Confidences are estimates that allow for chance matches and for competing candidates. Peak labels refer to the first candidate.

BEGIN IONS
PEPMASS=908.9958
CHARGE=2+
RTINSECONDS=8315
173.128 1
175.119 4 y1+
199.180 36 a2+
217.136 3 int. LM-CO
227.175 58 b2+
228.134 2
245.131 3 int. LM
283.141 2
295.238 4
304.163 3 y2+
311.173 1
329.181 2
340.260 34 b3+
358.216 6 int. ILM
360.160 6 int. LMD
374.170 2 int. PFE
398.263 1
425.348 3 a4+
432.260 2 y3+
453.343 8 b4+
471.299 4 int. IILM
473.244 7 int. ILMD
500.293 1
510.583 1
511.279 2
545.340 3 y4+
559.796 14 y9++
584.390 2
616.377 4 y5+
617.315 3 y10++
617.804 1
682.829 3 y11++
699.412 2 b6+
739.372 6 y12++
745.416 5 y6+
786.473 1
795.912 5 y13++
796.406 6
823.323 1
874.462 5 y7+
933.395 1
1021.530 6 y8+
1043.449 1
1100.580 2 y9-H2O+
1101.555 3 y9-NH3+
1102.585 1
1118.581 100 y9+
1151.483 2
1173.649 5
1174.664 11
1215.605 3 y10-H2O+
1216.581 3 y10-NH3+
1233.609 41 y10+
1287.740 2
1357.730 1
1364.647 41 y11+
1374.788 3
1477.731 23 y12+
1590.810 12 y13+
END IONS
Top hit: LIILMDPFEEALKER
Probability: 99%
Chemical formula: C83H137N19O24S
Share of listed intensity explained: 89%
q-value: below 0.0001
Observed mass: 1815.977 Da

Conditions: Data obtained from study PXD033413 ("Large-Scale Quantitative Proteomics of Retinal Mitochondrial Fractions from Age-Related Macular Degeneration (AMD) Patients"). Sample from Homo sapiens. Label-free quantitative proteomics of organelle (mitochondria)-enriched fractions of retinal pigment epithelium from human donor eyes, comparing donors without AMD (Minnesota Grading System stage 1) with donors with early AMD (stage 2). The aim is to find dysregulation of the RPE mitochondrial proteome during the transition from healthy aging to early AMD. The sample: material: retinal pigment epithelium, organelle-enriched fraction; clinical group: no AMD (Minnesota Grading System stage 1). Digestion: trypsin. Instrument for these spectra: Orbitrap Fusion Lumos.